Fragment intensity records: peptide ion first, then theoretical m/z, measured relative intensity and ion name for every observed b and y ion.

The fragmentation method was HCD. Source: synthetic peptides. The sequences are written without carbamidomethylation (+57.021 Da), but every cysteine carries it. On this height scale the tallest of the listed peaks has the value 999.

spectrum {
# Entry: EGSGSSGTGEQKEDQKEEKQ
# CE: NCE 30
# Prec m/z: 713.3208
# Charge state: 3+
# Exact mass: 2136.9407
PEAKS
147.076=439 [y1]
187.071=183 [b2]
274.103=85 [b3]
275.171=195 [y2]
331.125=37 [b4]
331.179=12 [y5++]
395.209=122 [y6++]
404.214=122 [y3]
418.157=24 [b5]
452.722=49 [y7++]
517.243=12 [y8++]
533.257=97 [y4]
581.291=85 [y9++]
645.320=158 [y10++]
661.352=85 [y5]
709.842=37 [y11++]
738.352=390 [y12++]
788.876=305 [y13++]
817.387=804 [y14++]
860.903=999 [y15++]
867.874=24 [b17++]
904.437=463 [y7]
932.396=73 [b18++]
932.930=414 [y17++]
976.446=292 [y18++]
996.443=97 [b19++]
1004.956=134 [y19++]
1033.480=85 [y8]
1161.575=37 [y9]
1289.633=12 [y10]
1349.545=12 [b14]
}

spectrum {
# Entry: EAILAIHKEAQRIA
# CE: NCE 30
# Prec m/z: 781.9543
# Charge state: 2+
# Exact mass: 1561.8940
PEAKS
201.087=394 [b2]
314.171=535 [b3]
359.240=81 [y3]
427.255=262 [b4]
476.770=293 [y8++]
487.299=91 [y4]
498.292=596 [b5]
533.312=192 [y9++]
558.336=252 [y5]
568.830=252 [y10++]
611.376=111 [b6]
625.372=434 [y11++]
680.888=192 [b12++]
681.914=232 [y12++]
687.378=424 [y6]
717.433=101 [y13++]
737.430=202 [b13++]
748.435=141 [b7]
815.473=616 [y7]
876.530=131 [b8]
952.532=999 [y8]
1005.573=81 [b9]
1065.616=444 [y9]
1076.610=30 [b10]
1136.653=424 [y10]
1249.738=151 [y11]
}

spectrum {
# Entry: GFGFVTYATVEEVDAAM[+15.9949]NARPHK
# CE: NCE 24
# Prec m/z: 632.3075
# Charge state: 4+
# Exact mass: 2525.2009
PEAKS
147.113=48 [y1]
205.097=309 [b2]
262.119=71 [b3]
409.187=71 [b4]
435.224=24 [y7++]
470.743=71 [y8++]
506.261=119 [y9++]
508.255=95 [b5]
528.260=71 [y14+++]
561.942=24 [y15+++]
563.775=452 [y10++]
609.303=95 [b6]
613.309=309 [y11++]
677.830=500 [y12++]
742.352=999 [y13++]
772.366=48 [b7]
791.886=262 [y14++]
842.410=309 [y15++]
843.404=214 [b8]
869.441=95 [y7]
877.928=238 [y16++]
944.451=71 [b9]
959.460=143 [y17++]
1009.984=190 [y18++]
1043.520=24 [b10]
}

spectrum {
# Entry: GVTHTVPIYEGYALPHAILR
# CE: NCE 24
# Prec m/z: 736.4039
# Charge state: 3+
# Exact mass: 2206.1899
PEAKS
175.119=150 [y1]
288.203=50 [y2]
353.722=390 [y6++]
395.204=60 [b4]
410.264=50 [y7++]
445.782=80 [y8++]
472.324=30 [y4]
496.251=60 [b5]
527.314=50 [y9++]
549.285=70 [b10++]
555.825=100 [y10++]
577.796=170 [b11++]
595.320=210 [b6]
620.346=90 [y11++]
659.327=250 [b12++]
692.373=40 [b7]
694.846=360 [b13++]
701.878=80 [y12++]
706.436=999 [y6]
751.388=110 [b14++]
805.457=100 [b8]
806.946=440 [y14++]
819.520=120 [y7]
856.480=160 [y15++]
890.557=170 [y8]
907.004=100 [y16++]
960.504=60 [b18++]
968.520=90 [b9]
975.533=60 [y17++]
1110.642=80 [y10]
1154.584=120 [b11]
1388.684=50 [b13]
1501.769=50 [b14]
}

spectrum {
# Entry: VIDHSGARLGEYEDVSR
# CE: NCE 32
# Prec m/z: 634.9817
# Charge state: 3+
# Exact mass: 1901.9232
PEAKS
175.119=140 [y1]
213.160=160 [b2]
262.151=30 [y2]
328.187=50 [b3]
361.219=370 [y3]
418.722=10 [b8++]
465.246=50 [b4]
476.246=80 [y4]
552.278=50 [b5]
568.296=40 [b11++]
605.289=80 [y5]
612.304=10 [y10++]
647.823=30 [y11++]
676.334=380 [y12++]
714.349=20 [b13++]
719.850=999 [y13++]
768.352=80 [y6]
771.863=80 [b14++]
788.379=679 [y14++]
845.893=989 [y15++]
897.395=20 [y7]
902.435=100 [y16++]
954.416=50 [y8]
1067.500=30 [y9]
}

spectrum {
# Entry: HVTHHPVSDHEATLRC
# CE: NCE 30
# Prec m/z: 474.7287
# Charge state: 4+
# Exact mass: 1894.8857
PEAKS
179.048=60 [y1]
237.135=230 [b2]
306.654=310 [b5++]
310.663=10 [y5++]
335.150=80 [y2]
338.182=110 [b3]
383.185=250 [b10+++]
404.714=30 [b7++]
426.199=270 [b11+++]
428.872=250 [y11+++]
443.714=90 [y7++]
448.234=140 [y3]
449.878=90 [b12+++]
474.558=160 [y12+++]
475.241=999 [b4]
483.560=30 [b13+++]
501.227=40 [y8++]
505.744=340 [b9++]
520.244=50 [y13+++]
544.743=260 [y9++]
549.281=390 [y4]
553.927=80 [y14+++]
574.273=150 [b10++]
586.950=70 [y15+++]
594.277=190 [y10++]
612.300=200 [b5]
620.318=709 [y5]
642.804=979 [y11++]
711.333=80 [y12++]
749.361=280 [y6]
886.420=70 [y7]
1001.447=30 [y8]
1010.480=40 [b9]
1088.479=80 [y9]
}

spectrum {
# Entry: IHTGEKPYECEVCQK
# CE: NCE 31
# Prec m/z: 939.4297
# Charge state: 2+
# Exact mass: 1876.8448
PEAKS
251.150=949 [b2]
275.171=90 [y2]
352.198=350 [b3]
435.202=450 [y3]
534.270=110 [y4]
538.262=290 [b5]
666.357=310 [b6]
814.358=380 [y13++]
823.344=180 [y6]
866.377=70 [b14++]
882.888=629 [y14++]
1212.502=999 [y9]
1340.597=230 [y10]
1344.589=110 [b11]
1443.657=70 [b12]
1526.661=180 [y12]
1627.709=300 [y13]
}

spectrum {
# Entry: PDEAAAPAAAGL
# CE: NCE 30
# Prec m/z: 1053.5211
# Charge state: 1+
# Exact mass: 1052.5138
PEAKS
213.087=100 [b2]
342.130=150 [b3]
413.167=190 [b4]
484.204=320 [b5]
499.287=999 [y6]
555.241=490 [b6]
570.325=130 [y7]
652.294=160 [b7]
723.331=120 [b8]
794.368=170 [b9]
865.405=110 [b10]
}

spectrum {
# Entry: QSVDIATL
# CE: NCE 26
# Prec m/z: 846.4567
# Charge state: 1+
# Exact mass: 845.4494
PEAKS
216.098=160 [b2]
233.150=90 [y2]
304.187=80 [y3]
315.166=280 [b3]
430.193=999 [b4]
532.298=110 [y5]
543.277=819 [b5]
614.314=619 [b6]
715.362=420 [b7]
}

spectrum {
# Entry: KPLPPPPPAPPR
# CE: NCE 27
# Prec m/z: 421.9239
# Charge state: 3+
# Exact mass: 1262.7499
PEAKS
175.119=40 [y1]
218.650=90 [b4++]
226.155=20 [b2]
267.176=460 [b5++]
269.161=20 [y5++]
315.702=270 [b6++]
317.687=90 [y6++]
339.239=140 [b3]
364.229=70 [b7++]
366.214=30 [y7++]
369.224=130 [y3]
412.755=20 [b8++]
436.292=689 [b4]
440.262=70 [y4]
463.266=20 [y9++]
533.345=310 [b5]
537.314=999 [y5]
630.397=50 [b6]
634.367=430 [y6]
731.420=30 [y7]
}

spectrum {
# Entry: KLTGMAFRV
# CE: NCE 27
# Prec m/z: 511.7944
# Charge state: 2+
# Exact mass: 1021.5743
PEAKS
118.086=30 [y1]
242.186=140 [b2]
343.234=40 [b3]
391.205=10 [y7++]
421.256=30 [y3]
453.255=60 [b8++]
492.293=80 [y4]
531.296=20 [b5]
602.333=10 [b6]
623.333=40 [y5]
680.355=220 [y6]
781.403=999 [y7]
894.487=490 [y8]
}

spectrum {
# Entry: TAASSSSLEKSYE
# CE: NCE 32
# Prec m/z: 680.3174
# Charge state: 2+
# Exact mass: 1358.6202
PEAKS
148.060=150 [y1]
173.092=999 [b2]
244.129=370 [b3]
311.124=150 [y2]
331.161=100 [b4]
398.156=40 [y3]
418.193=30 [b5]
526.251=280 [y4]
594.275=30 [y11++]
655.293=190 [y5]
768.377=120 [y6]
834.384=40 [b9]
855.409=180 [y7]
942.441=220 [y8]
962.479=20 [b10]
1029.474=260 [y9]
1049.511=120 [b11]
1116.505=280 [y10]
1187.543=310 [y11]
1212.574=30 [b12]
1258.580=30 [y12]
}

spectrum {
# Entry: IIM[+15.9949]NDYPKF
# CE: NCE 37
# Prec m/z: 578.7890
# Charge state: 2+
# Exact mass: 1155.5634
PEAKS
166.086=80 [y1]
227.175=210 [b2]
294.181=290 [y2]
374.211=80 [b3]
391.234=999 [y3]
392.187=20 [y6++]
522.247=20 [y8++]
554.297=230 [y4]
603.281=50 [b5]
669.324=80 [y5]
766.344=50 [b6]
783.367=210 [y6]
930.403=300 [y7]
1043.487=80 [y8]
}